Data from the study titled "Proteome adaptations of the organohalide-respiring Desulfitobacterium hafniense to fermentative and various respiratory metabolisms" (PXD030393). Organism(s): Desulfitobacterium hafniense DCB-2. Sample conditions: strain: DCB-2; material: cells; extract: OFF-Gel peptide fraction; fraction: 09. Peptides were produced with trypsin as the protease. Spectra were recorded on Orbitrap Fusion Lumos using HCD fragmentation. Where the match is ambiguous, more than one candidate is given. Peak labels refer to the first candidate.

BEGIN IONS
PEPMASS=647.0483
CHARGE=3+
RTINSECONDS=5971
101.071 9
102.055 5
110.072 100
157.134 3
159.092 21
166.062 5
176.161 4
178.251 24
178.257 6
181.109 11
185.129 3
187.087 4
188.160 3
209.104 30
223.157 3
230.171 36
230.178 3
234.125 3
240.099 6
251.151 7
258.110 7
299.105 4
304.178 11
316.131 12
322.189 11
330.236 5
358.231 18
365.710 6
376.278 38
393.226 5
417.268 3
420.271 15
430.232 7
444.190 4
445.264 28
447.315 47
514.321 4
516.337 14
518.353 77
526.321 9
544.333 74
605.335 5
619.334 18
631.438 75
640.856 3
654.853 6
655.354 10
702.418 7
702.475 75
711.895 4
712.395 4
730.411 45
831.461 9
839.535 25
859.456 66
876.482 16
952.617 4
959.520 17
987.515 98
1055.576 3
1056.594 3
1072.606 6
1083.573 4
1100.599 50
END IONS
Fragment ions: immonium Q (101.071); immonium E (102.055); immonium H (110.072); int. AL-CO (157.134); immonium W (159.092); int. HA-CO (181.109); int. AL (185.129); int. HA (209.104); int. IH-CO (223.157); cleaved tag (230.171); int. EQ-H2O (240.099); int. IH (251.151); int. EQ (258.110); int. WE (316.131); int. IHA (322.189); a1 (330.236); b1 (358.231); y1 (376.278); int. HALA (393.226); a2 (417.268); y6(2+) (420.271); int. WEQ (444.190); b2 (445.264); y2 (447.315); a3 (516.337); y3 (518.353); b3-H2O (526.321); b3 (544.333); b8(2+) (619.334); y4 (631.438); b9(2+) (654.853); b9(2+) iso1 (655.354); a4 (702.418); y5 (702.475); b4-H2O (712.395); b4 (730.411); a5 (831.461); y6 (839.535); b5 (859.456); y7 (952.617); a6 (959.520); b6 (987.515); a7 (1072.606); b7-NH3 (1083.573); b7 (1100.599)
Proposed peptide: [TMT6plex]-QSVWEQIHALAAK[TMT6plex]
ID confidence: 99%
Mods: a TMT 6/10/11-plex tag on the N-terminus and a TMT 6/10/11-plex tag on K13 | Monoisotopic mass: 1938.1093 Da | Cleavages seen: 12 of 12 | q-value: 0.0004 | From protein: Glycine--tRNA ligase beta subunit (glyS, B8FUJ0) | Location: 221-233 | Species: Desulfitobacterium hafniense | Measured neutral mass: 1938.123 Da